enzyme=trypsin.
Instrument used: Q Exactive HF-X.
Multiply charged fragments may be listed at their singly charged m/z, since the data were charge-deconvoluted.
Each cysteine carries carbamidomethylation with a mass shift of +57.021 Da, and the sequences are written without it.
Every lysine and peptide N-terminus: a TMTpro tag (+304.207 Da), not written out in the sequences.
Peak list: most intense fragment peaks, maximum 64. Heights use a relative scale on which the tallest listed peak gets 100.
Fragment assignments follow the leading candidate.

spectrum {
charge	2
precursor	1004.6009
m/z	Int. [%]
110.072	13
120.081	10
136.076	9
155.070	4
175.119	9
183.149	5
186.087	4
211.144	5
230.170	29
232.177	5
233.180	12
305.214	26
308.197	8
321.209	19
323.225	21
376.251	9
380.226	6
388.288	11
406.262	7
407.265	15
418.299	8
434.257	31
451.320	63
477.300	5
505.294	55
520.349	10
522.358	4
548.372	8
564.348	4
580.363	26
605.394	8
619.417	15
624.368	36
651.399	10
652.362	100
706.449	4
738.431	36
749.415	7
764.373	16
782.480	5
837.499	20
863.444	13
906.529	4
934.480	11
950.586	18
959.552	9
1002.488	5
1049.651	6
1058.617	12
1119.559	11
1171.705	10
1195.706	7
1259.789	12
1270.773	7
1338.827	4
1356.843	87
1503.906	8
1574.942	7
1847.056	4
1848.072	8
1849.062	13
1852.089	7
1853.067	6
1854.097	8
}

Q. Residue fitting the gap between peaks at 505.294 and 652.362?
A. Peak-to-peak difference 147.068; matches phenylalanine (F), residue mass 147.068.

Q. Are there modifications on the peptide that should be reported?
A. Yes, the peptide is modified: deamidation on Q12.

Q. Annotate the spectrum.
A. 652.362 (b3); 1356.843 (y10); 451.320 (y1); 505.294 (b2); 738.431 (y4); 624.368 (a3); 434.257 (b1); 305.214 (whole tag); 580.363 (y2); 837.499 (y5); 950.586 (y6); 619.417 (internal PPIVLV); 407.265 (internal PPIV); 1259.789 (y9); 1058.617 (b7); 651.399 (y3); 1171.705 (b8); 120.081 (F immonium); 520.349 (internal PPIVL); 959.552 (b6); 1503.906 (y11); 308.197 (internal PPI); 1574.942 (y12); 749.415 (b4); 1270.773 (b9); 406.262 (a1); 1049.651 (y7); 211.144 (internal PI); 477.300 (a2); 183.149 (internal PI-CO); 1338.827 (y10-H2O)

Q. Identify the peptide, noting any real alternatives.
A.
  EAFPPIVLVSAQ(deam)K, probability 0.99

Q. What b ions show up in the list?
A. b1, b2, b3, b4, b6, b7, b8 and b9.